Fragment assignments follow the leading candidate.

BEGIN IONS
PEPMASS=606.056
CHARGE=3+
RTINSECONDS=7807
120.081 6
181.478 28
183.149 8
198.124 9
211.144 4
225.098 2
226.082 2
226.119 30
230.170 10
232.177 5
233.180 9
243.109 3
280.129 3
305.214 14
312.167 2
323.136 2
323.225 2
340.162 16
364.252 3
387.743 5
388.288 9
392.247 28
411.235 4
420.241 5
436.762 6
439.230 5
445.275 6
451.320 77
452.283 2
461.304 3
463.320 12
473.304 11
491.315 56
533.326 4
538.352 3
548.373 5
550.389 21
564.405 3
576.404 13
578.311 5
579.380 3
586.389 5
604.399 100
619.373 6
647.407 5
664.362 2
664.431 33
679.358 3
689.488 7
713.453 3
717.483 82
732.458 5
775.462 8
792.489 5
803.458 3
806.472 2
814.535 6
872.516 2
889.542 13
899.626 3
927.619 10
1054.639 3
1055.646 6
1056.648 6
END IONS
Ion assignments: 183.149 -> internal LP-CO; 198.124 -> internal PQ-CO; 211.144 -> internal LP; 226.119 -> internal PQ; 243.109 -> internal QN; 305.214 -> intact tag; 340.162 -> internal PQN; 364.252 -> a1; 392.247 -> b1; 436.762 -> y5-NH3++; 439.230 -> internal PQNV; 445.275 -> y5++; 451.320 -> y1; 463.320 -> a2; 473.304 -> b2-H2O; 491.315 -> b2; 550.389 -> y2; 576.404 -> a3; 586.389 -> b3-H2O; 604.399 -> b3; 647.407 -> y3-NH3; 664.431 -> y3; 689.488 -> a4; 717.483 -> b4; 775.462 -> y4-NH3; 792.489 -> y4; 814.535 -> b5; 872.516 -> y5-NH3; 889.542 -> y5; 899.626 -> a6; 927.619 -> b6
Possible sequences: {"[TMTpro]-SVILPLPQNVK[TMTpro]": "99%"}
PTMs: a TMTpro tag on the N-terminus and a TMTpro tag on K11
Molecular formula: C72[13C]14H148N16[15N]4O21
Bonds covered: 10 of 10
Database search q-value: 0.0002
Measured neutral mass: 1815.146 Da

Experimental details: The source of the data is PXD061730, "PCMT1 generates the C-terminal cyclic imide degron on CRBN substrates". Species listed for the study: Homo sapiens and Mus musculus. Experimental condition: run type: fraction series; material: hippocampus; tmt channels: wild type and Crbn knockout mice (4 each); fraction: 10. The digestion used trypsin. Fragmentation by HCD; spectra measured on Orbitrap Eclipse.